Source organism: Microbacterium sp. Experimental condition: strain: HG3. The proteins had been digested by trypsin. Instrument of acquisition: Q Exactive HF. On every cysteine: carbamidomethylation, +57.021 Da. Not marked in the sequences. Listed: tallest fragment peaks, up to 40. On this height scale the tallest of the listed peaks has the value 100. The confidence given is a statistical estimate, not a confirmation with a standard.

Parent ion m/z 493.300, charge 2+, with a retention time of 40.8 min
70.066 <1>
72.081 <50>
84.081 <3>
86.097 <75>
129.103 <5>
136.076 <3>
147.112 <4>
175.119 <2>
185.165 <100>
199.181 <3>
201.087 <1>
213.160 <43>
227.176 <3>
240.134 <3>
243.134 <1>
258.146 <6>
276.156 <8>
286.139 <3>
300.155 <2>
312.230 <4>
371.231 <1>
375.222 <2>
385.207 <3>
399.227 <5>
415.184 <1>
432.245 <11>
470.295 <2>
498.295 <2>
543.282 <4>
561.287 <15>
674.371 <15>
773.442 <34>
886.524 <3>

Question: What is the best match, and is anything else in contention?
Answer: VIVIEGVEK
Conf.: near certain, 99%

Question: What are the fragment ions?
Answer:
* 72.081 = imm V
* 84.081 = imm K-NH3
* 86.097 = imm L/I
* 129.103 = y1-H2O
* 147.112 = y1
* 185.165 = a2
* 213.160 = b2
* 243.134 = IE internal
* 258.146 = y2-H2O
* 276.156 = y2
* 286.139 = EGV internal
* 300.155 = IEG internal
* 312.230 = b3
* 375.222 = y3
* 399.227 = VIEG internal
* 415.184 = EGVE internal
* 432.245 = y4
* 543.282 = y5-H2O
* 561.287 = y5
* 674.371 = y6
* 773.442 = y7
* 886.524 = y8

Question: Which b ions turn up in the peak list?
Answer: b2 and b3.